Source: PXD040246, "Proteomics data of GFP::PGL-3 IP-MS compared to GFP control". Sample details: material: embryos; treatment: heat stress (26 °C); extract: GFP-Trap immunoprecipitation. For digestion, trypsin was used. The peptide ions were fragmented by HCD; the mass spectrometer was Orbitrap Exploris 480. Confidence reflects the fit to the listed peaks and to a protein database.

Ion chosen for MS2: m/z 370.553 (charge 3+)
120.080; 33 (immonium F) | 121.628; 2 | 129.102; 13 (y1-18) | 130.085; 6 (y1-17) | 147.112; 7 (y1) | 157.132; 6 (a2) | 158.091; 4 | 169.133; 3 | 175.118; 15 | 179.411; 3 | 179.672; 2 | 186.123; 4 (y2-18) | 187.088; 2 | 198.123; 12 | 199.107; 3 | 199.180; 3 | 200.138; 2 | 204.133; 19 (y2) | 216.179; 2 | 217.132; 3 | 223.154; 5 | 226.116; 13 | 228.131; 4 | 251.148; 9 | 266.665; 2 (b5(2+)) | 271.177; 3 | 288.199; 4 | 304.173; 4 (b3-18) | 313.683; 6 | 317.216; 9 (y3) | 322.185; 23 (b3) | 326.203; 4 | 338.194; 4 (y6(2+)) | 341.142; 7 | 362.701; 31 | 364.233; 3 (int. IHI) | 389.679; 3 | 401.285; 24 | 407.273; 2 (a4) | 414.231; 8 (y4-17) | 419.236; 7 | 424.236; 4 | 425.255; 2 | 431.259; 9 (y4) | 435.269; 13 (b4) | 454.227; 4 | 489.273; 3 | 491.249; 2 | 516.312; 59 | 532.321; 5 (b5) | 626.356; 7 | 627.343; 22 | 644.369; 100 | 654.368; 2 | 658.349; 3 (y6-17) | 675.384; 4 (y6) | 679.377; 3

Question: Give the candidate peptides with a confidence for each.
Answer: AIHIPFNLGK (secure)